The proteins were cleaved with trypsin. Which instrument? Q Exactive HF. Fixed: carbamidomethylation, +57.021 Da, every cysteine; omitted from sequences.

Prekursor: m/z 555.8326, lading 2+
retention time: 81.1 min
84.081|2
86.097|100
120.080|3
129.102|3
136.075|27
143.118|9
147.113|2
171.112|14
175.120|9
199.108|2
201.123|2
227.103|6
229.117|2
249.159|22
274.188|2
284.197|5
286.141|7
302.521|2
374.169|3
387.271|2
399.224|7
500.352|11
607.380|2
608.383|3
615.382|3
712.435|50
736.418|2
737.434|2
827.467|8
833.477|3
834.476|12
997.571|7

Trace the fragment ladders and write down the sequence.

For the precursor at m/z 555.8326 in charge state 2+, the neutral mass is 1109.651 Da.

y series, read from the C-terminus, beginning at water plus a proton (19.018):
y1 175.120: +156.102 = R
y2 274.188: +99.068 = V
y3 387.271: +113.083 = L/I
y4 500.352: +113.081 = L/I
y5 615.382: +115.030 = D
y6 712.435: +97.053 = P
y7 827.467: +115.032 = D
y9 997.571: +170.104 = a gap that fits A + V, or G + L/I (order open)
Subtract the last y ion from the whole peptide (MH+): 113.09 = L/I

b ions in order from the N-terminus, measured from a proton (1.007):
b2 171.112: +170.105 = a gap that fits A + V, or G + L/I (order open)
b3 284.197: +113.085 = L/I
b4 399.224: +115.027 = D

Joining the ladders at b 171.112 and y 997.571: 57.02 = G

The peptide that matches is LGLDPDLLVR, with a calculated mass of 1109.644 Da. The ladders do not distinguish L from I.

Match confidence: 0.99
What each peak is: 86.097 L/I immonium, 143.118 a2, 171.112 b2, 175.120 y1, 201.123 LD-CO internal, 229.117 LD internal, 274.188 y2, 284.197 b3, 286.141 GLD internal, 387.271 y3, 399.224 b4, 500.352 y4, 615.382 y5, 712.435 y6, 827.467 y7, 997.571 y9